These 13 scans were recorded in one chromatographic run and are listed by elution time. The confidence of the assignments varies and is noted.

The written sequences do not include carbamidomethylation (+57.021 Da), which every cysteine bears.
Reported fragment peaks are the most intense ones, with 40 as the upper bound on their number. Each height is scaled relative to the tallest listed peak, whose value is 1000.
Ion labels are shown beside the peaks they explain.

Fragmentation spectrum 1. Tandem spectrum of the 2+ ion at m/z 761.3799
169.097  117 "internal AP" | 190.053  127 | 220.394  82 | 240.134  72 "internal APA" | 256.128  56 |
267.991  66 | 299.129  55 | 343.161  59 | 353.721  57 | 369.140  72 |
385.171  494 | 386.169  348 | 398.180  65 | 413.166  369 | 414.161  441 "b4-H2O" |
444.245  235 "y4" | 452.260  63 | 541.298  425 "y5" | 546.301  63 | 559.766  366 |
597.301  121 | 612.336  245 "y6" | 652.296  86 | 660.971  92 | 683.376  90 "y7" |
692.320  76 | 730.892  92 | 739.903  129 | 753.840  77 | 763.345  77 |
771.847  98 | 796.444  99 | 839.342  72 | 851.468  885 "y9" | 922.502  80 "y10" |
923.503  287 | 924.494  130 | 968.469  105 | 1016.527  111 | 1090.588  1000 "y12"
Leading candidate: [Carbamyl]-SETAPAAPAAAPPAEK (90%)
Error: -1.2 ppm
Residues whose order the peaks leave open: S1-A4, P5-A6, P8-A9, P13-K16

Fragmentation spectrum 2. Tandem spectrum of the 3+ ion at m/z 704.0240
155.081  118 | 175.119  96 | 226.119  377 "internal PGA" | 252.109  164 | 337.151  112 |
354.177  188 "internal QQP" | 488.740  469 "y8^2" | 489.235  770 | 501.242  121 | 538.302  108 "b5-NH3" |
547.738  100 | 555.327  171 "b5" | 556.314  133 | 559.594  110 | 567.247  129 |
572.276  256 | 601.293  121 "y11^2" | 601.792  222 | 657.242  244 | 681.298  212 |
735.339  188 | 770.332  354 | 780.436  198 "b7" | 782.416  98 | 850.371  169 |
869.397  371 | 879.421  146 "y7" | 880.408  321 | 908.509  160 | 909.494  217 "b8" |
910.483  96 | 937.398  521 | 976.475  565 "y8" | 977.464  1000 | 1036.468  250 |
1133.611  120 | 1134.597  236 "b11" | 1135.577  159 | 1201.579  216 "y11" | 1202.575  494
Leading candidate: KIGQQPQQ[Deamidated]PGAPPQQDYTK (30%) or KIGQQPQQPGAPPQQ[Deamidated]DYTK (30%) or KIGQQPQQPGAPPQ[Deamidated]QDYTK (25%)

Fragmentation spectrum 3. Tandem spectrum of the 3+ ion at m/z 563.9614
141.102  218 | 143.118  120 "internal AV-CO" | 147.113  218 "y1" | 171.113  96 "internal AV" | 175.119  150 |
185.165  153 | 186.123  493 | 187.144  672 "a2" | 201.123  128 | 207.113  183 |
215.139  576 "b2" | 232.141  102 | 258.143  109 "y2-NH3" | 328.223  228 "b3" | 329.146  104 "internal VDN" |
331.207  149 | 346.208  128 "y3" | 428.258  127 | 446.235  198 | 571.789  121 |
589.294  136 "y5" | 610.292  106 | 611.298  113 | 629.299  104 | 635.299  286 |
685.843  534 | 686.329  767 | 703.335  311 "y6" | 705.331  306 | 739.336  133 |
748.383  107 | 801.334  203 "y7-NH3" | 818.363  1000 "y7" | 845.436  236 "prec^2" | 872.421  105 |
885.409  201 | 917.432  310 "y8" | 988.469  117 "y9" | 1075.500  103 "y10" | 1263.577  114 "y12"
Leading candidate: TLLVSTSAVDNNEAQK (99%)
Error: +2.5 ppm
Residues whose order the peaks leave open: T1-L2, S5-T6, N12-E13, A14-Q15

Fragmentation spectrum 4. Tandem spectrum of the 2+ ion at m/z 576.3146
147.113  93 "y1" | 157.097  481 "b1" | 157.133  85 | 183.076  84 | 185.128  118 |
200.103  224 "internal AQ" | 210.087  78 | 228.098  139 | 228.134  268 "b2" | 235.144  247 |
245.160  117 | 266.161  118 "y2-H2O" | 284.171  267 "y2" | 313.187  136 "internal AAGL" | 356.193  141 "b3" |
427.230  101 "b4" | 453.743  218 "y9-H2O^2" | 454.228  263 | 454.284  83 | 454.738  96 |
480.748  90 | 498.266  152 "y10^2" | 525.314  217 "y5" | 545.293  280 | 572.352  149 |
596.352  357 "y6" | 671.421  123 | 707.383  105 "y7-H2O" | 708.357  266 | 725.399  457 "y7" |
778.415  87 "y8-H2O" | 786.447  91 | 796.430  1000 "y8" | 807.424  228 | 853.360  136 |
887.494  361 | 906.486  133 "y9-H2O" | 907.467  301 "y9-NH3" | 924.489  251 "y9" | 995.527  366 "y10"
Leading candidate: [Carbamyl]-LAQAEAAGLHK (99%)
Error: +4.5 ppm
Residues whose order the peaks leave open: A7-L9

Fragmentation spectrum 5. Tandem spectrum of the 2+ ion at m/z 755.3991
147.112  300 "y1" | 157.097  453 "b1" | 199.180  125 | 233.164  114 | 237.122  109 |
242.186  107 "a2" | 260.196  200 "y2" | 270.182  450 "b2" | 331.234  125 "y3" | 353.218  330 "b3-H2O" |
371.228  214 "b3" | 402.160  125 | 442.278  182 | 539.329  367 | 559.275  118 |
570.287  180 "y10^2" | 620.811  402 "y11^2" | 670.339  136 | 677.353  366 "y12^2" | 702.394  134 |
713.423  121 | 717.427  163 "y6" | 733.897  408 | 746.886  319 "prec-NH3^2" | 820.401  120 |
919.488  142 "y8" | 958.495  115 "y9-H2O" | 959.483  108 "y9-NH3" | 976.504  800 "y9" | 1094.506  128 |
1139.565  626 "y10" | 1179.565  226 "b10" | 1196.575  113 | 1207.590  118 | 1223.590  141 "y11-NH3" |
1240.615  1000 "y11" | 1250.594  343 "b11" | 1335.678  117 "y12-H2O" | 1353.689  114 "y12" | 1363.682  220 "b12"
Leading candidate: [Carbamyl]-LITYGSDRTEALK (99%)
Error: +0.1 ppm
Residues whose order the peaks leave open: S6-D7, R8-E10

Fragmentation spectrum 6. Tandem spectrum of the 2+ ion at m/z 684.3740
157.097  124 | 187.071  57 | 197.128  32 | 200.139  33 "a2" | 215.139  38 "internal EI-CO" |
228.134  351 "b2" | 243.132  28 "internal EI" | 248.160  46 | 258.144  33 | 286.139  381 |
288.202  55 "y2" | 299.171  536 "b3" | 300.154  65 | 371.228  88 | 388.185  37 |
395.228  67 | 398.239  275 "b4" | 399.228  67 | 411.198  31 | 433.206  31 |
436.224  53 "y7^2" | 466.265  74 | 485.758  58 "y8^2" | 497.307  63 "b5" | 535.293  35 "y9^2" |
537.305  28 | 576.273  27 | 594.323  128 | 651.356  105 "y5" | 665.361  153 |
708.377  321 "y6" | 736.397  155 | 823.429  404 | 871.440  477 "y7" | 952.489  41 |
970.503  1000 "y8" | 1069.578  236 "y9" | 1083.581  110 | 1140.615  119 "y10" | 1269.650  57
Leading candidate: [Carbamyl]-ALAVVYGPHEIR (99%)
Error: -1.7 ppm
Residues whose order the peaks leave open: A1-L2, P8-E10, I11-R12

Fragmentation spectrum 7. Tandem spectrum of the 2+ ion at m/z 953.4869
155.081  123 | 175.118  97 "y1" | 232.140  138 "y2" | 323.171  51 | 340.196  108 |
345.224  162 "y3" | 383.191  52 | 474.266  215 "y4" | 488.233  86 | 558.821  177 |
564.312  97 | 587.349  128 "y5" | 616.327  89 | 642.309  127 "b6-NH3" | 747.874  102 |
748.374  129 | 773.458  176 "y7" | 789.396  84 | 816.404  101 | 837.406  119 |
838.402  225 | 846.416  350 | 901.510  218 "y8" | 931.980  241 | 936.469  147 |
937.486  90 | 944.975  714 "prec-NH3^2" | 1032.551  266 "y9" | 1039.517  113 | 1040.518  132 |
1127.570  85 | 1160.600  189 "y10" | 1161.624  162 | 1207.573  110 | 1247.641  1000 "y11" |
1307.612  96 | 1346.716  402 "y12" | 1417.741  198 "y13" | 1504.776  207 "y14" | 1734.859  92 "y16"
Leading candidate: [Carbamyl]-KTESAVSQMQSVIELGR (99%)
Error: -1.7 ppm
Residues whose order the peaks leave open: T2-E3, S11-V12

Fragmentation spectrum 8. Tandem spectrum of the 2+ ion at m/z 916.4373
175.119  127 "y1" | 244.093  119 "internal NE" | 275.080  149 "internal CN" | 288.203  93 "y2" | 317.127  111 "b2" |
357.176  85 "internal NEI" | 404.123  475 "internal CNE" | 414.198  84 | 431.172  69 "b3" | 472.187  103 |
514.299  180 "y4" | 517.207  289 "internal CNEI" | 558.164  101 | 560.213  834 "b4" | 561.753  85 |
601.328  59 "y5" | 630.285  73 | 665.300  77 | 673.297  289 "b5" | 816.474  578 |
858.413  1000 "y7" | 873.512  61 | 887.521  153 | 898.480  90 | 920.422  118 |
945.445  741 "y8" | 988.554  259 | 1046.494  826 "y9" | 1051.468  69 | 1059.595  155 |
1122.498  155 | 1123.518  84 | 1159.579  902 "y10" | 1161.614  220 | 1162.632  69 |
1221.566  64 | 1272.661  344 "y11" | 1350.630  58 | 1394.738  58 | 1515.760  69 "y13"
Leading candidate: [Carbamyl]-ICNEILTSPCSPEIR (99%)
Error: -0.2 ppm
Residues whose order the peaks leave open: I1-C2, P9-C10, P12-E13

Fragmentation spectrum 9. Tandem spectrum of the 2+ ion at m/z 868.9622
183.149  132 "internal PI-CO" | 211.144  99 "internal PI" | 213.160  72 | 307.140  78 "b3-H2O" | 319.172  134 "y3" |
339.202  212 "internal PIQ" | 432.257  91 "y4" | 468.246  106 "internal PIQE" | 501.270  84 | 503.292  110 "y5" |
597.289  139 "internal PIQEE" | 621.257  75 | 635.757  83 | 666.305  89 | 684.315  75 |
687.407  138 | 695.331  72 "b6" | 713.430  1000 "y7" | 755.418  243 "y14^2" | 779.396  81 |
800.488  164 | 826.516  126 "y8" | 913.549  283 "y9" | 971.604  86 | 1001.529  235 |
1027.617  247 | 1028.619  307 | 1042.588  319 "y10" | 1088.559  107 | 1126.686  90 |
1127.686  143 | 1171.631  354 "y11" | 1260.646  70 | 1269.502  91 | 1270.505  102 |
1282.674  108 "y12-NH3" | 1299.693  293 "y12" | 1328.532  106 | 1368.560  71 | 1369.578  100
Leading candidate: [Carbamyl]-PSPIQEESIPIALSGR (99%)
Error: -0.4 ppm
Residues whose order the peaks leave open: P1-S2, P3-I4, P10-I11, S14-R16

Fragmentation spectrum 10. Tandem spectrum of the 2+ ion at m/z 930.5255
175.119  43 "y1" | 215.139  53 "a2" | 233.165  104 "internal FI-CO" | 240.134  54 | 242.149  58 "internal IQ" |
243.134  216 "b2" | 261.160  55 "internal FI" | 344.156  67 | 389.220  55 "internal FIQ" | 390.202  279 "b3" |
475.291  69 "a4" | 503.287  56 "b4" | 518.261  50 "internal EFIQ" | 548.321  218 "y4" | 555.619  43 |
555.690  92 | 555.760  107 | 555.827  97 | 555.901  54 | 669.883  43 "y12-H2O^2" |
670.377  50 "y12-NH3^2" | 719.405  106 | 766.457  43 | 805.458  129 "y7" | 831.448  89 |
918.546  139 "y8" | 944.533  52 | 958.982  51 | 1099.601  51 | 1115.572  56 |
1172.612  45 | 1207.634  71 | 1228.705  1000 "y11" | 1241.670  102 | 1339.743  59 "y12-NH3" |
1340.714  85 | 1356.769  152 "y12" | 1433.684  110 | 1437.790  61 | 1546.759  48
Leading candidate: LEFIQPNVISGIPIYR isolated at M+1 (90%)
Residues whose order the peaks leave open: L1-E2, P6-V8, S10-I12, P13-Y15

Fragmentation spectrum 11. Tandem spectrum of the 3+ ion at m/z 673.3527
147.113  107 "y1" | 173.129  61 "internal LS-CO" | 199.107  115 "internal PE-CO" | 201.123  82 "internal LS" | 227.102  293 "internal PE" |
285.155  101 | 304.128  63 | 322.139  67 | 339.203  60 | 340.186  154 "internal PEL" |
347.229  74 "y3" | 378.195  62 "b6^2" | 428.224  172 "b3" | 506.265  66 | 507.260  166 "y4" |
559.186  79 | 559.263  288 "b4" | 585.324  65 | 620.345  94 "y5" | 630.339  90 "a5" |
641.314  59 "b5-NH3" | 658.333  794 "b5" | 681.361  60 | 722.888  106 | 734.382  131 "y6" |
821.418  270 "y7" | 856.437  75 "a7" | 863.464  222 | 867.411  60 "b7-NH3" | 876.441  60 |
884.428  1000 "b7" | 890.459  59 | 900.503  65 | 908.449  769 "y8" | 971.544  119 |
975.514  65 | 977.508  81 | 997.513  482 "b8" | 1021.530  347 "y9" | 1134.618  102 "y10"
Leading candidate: [Carbamyl]-RIDMVPELLSSNLCSLK (99%)
Error: +1.3 ppm
Residues whose order the peaks leave open: R1-D3, S15-L16

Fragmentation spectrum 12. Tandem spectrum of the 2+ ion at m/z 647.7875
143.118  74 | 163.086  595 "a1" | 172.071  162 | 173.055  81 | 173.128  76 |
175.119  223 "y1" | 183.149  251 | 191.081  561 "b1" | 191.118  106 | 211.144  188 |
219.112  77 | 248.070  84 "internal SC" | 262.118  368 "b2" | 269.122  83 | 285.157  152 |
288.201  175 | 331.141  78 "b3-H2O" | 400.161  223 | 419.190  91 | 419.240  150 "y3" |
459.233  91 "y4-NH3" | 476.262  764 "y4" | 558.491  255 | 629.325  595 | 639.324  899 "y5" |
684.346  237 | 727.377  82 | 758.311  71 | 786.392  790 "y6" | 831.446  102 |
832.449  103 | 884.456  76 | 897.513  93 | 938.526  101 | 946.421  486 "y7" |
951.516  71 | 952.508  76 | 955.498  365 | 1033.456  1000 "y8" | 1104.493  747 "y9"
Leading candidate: [Carbamyl]-FASCFYGPFR (99%)
Error: +0.3 ppm
Residues whose order the peaks leave open: P8-F9

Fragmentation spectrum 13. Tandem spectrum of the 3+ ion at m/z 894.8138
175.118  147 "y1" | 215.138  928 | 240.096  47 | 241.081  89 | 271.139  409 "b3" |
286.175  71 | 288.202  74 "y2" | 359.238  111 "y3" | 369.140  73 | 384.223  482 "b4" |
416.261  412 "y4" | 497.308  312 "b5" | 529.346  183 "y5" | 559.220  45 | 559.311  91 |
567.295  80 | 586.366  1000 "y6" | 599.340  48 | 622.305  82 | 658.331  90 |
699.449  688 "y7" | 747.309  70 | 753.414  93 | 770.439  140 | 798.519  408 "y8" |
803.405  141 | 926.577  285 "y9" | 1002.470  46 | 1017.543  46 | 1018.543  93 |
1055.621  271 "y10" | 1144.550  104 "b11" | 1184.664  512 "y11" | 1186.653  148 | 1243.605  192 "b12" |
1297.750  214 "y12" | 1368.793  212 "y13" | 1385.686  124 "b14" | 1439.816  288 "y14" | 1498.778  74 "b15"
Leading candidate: AAQLIGTCSQNVAAIQ[Deamidated]EQVLGLGALR (99%)
Error: +0.9 ppm
Residues whose order the peaks leave open: A1-Q3, G6-N11

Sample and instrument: Organism(s): Homo sapiens. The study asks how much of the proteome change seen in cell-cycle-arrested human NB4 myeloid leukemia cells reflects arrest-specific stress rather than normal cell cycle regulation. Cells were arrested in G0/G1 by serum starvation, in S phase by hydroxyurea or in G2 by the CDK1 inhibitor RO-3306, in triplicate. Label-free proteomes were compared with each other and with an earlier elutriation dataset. Experimental condition: strain: NB4; material: cells; medium: RPMI-1640; method: label-free nanoLC-MS/MS, Q Exactive, Top10 HCD. Enzymatic digestion was performed using trypsin. The spectra were recorded with HCD fragmentation.